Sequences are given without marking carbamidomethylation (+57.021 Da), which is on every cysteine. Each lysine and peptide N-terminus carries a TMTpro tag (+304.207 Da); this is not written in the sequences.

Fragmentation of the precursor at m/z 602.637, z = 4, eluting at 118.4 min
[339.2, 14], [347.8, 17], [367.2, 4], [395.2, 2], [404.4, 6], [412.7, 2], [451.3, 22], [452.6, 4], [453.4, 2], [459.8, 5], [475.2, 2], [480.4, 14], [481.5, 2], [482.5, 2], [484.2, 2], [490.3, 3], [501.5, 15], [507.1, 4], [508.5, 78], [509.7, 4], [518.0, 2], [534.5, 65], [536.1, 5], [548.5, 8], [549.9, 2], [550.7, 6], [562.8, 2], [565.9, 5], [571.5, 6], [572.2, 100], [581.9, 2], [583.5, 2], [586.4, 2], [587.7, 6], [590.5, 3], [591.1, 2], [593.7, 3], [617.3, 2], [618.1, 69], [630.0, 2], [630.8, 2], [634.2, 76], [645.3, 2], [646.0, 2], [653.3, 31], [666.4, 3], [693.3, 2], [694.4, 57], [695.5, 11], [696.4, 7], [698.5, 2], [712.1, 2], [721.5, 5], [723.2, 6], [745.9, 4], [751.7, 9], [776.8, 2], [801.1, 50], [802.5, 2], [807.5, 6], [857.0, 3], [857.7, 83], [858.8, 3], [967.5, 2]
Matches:
- GLIDVKPLGVIWGK - 0.99
Modified residues: only the fixed ones
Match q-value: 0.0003
Annotation: 857.7 = b(11)++ | 508.5 = y(2) | 618.1 = b(6)++ | 694.4 = y(3) | 801.1 = b(10)++ | 451.3 = y(1) | 347.8 = y(3)++ | 695.5 = y(3) iso1 | 751.7 = b(9)++ | 807.5 = y(4) | 802.5 = b(5) | 475.2 = b(2)

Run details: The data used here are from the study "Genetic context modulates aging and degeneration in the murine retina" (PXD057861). Sample source (organism): Mus musculus. Sample details: material: retina; mixed conditions: nine mouse strains at 4, 12 and 18 months, both sexes, plus pooled carrier channel. Enzymatic digestion was performed using trypsin. Fragmentation by CID; spectra measured on Orbitrap Eclipse. Low-resolution MS/MS; allow 0.5 m/z on fragment masses.